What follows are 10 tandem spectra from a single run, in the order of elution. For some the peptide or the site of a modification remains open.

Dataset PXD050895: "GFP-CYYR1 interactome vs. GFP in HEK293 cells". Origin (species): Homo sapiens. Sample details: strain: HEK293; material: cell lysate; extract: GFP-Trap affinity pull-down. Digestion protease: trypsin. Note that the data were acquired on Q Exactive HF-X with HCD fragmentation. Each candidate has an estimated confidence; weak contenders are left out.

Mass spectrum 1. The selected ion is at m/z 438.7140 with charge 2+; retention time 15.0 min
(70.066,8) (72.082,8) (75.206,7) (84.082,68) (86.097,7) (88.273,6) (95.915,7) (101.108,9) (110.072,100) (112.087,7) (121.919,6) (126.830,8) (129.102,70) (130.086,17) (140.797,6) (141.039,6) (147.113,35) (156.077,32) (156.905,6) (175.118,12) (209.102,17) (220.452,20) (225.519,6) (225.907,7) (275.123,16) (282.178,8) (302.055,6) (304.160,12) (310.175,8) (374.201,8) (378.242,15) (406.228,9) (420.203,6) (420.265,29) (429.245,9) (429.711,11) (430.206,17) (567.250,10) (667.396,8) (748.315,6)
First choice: KDHGEYK
P(correct): 85%
Fragment annotation: 147.113 = y1, 310.175 = y2, 748.315 = y6, 567.250 = b5, 129.102 = y1-H2O, 130.086 = y1-NH3, 420.203 = b4-H2O, 275.123 = b5-H2O++, 101.108 = a1, 429.711 = parent-H2O++, 430.206 = parent-NH3++, 84.082 = immonium K-NH3, 110.072 = immonium H

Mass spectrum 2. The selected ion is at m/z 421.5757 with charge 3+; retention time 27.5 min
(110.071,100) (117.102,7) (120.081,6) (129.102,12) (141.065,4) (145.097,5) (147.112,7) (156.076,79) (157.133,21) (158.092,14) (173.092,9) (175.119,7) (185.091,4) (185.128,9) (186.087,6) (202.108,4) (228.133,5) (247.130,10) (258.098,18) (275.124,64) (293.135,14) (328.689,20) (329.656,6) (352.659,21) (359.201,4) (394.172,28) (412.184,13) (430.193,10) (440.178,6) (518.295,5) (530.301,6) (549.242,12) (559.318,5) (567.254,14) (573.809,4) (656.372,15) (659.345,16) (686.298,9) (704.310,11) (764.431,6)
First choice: VQTAVTMKGVTK
P(correct): 90%
Fragment annotation: 147.112 = y1, 764.431 = y7, 518.295 = y10++, 228.133 = b2, 129.102 = y1-H2O, 573.809 = y11-NH3++

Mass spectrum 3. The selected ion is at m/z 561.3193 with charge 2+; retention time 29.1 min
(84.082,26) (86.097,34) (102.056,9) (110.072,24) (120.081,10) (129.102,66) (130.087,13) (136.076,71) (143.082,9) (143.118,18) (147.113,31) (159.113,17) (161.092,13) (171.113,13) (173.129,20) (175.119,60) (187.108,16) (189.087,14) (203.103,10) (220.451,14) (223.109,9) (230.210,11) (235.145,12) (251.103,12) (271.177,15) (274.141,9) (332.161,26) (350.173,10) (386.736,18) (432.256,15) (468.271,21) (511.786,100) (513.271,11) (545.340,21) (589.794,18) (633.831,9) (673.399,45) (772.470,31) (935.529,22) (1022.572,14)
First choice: VSYVQLKER
P(correct): 99%
Fragment annotation: 175.119 = y1, 432.256 = y3, 545.340 = y4, 673.399 = y5, 772.470 = y6, 386.736 = y6++, 935.529 = y7, 468.271 = y7++, 1022.572 = y8, 511.786 = y8++, 187.108 = b2, 350.173 = b3, 332.161 = b3-H2O, 159.113 = a2, 223.109 = internal-SY-CO, 251.103 = internal-SY, 84.082 = immonium K-NH3, 86.097 = immonium L/I, 102.056 = immonium E, 136.076 = immonium Y

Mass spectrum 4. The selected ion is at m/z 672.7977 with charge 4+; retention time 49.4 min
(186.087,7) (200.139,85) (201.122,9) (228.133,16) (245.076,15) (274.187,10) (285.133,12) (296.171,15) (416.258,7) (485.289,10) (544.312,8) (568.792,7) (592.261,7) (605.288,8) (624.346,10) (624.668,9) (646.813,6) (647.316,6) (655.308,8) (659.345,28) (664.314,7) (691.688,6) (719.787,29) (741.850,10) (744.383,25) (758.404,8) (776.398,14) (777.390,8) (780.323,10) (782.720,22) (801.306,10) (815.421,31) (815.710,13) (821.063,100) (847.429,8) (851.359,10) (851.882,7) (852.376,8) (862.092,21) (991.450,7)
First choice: HFGAEYRDMESDYSGQGVDQLQR
P(correct): 90%
Fragment annotation: 416.258 = y3, 544.312 = y4, 659.345 = y5, 758.404 = y6, 815.421 = y7, 285.133 = b2, 719.787 = b12++, 801.306 = b13++

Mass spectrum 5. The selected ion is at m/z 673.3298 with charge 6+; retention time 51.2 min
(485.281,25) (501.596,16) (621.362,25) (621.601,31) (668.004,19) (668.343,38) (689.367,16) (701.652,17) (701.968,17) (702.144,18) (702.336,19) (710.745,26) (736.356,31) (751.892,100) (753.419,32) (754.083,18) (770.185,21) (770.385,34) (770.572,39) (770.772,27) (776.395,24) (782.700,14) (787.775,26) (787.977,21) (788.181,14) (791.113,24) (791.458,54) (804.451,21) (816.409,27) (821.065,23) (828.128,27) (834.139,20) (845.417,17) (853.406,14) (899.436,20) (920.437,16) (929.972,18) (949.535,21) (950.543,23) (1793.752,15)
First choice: TSGIGDSRPPSFHPNVSSSHENLEPETETESVVSLRR
P(correct): 60%
Fragment annotation: 751.892 = y13++, 501.596 = y13+++, 816.409 = y14++, 929.972 = y16++, 899.436 = y24+++, 853.406 = b9-H2O

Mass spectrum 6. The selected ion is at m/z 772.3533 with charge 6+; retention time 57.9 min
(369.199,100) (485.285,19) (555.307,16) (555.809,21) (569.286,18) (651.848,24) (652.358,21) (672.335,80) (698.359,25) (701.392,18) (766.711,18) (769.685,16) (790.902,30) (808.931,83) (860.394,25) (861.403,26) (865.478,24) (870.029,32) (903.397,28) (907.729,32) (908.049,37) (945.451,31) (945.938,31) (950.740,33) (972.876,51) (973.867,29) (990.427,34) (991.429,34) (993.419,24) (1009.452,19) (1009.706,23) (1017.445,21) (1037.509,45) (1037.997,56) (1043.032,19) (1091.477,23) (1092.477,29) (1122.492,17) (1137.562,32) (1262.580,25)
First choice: FNEDRDFQGNHFDQYEEGHLEIEQASLDKPIESDNIGHR
P(correct): 60%
Fragment annotation: 369.199 = y3, 1137.562 = y10, 569.286 = y10++, 790.902 = y14++, 870.029 = b21+++, 907.729 = b22+++, 950.740 = b23+++, 993.419 = b24+++
Apparently also in the isolation window: TQTQRPNLIGLTSGDMDVNPR (3+), giving 485.285 = y4, 903.397 = y8, 990.427 = y9, 1091.477 = y10

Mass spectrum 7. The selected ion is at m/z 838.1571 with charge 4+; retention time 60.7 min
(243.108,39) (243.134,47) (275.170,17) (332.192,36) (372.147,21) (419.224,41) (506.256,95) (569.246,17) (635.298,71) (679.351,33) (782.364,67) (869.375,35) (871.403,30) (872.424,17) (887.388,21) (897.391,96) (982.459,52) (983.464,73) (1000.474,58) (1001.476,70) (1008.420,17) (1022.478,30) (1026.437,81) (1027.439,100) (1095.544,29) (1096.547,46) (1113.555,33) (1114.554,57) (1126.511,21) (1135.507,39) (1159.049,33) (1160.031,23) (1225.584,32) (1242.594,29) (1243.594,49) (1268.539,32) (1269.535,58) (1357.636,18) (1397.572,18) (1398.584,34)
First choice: QHTLQAPGSISSVCLELYESDGKNSAKEETK
P(correct): 60%
Fragment annotation: 1022.478 = y18++, 1159.049 = y21++, 679.351 = b6
Apparently also in the isolation window: EIETYHNLLEGGQEDFESSGAGK (3+), giving 243.134 = b2, 275.170 = y3, 332.192 = y4, 419.224 = y5, 506.256 = y6, 635.298 = y7, 782.364 = y8, 887.388 = b7, 897.391 = y9, 1000.474 = b8, 1026.437 = y10, 1113.555 = b9, 1242.594 = b10, 1268.539 = y13, 1397.572 = y14

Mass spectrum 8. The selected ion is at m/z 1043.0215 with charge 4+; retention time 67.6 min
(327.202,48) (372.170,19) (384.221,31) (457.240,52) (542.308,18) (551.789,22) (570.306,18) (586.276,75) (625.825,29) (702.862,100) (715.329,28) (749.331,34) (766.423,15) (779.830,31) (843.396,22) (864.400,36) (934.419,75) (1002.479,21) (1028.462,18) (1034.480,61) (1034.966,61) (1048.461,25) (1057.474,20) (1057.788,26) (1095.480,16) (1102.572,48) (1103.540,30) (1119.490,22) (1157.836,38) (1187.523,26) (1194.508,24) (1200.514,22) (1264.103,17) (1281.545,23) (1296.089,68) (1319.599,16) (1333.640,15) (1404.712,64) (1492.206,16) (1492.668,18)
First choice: LQAVHLEGEKEIAIYQDDLEGDAQVPGPPTGVHASEISR
P(correct): 60%
Fragment annotation: 625.825 = y12++, 1404.712 = y14, 702.862 = y14++, 1002.479 = y20++, 1319.599 = y25++, 766.423 = b14++, 1333.640 = b24++
Apparently also in the isolation window: NVLGWQDANSTEFDPTTSHPVVVDM[Oxidation]PEHNPGQMGGTMR (4+), giving 327.202 = b3, 384.221 = b4, 934.419 = y9, 1048.461 = y10

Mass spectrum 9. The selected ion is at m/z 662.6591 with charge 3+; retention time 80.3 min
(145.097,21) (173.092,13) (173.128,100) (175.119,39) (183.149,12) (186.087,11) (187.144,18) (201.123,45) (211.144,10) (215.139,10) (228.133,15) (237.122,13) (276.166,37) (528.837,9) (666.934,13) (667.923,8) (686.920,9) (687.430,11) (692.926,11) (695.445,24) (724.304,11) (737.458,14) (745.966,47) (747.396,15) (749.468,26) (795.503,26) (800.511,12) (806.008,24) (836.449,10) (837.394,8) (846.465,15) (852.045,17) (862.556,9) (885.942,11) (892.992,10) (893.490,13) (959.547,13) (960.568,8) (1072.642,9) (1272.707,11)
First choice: TATYITELANALSYCHSK
P(correct): 60%
Fragment annotation: 724.304 = y6, 837.394 = y7, 173.092 = b2, 145.097 = a2
Apparently also in the isolation window: SILNADVAELLVVEKDTR (3+), giving 175.119 = y1, 201.123 = b2, 276.166 = y2, 747.396 = y6, 846.465 = y7, 959.547 = y8, 1072.642 = y9

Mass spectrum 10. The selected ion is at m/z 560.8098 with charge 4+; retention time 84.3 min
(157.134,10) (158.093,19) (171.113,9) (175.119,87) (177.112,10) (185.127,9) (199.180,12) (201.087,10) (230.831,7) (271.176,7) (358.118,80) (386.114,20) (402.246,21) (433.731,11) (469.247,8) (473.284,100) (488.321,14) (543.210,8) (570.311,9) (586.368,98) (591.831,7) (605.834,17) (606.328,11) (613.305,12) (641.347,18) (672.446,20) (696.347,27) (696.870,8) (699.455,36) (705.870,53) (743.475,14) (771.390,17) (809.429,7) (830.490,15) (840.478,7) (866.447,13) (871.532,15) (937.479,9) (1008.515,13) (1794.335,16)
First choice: RGVNADKVGIEAAEMLLANLR
P(correct): 99%
Fragment annotation: 175.119 = y1, 402.246 = y3, 473.284 = y4, 586.368 = y5, 699.455 = y6, 830.490 = y7, 613.305 = b6, 570.311 = b11++, 605.834 = b12++, 641.347 = b13++, 705.870 = b14++, 771.390 = b15++, 158.093 = y1-NH3, 271.176 = y2-NH3, 696.870 = b14-H2O++, 157.134 = internal-LA-CO, 171.113 = internal-GI, 185.127 = internal-LA, 201.087 = internal-EA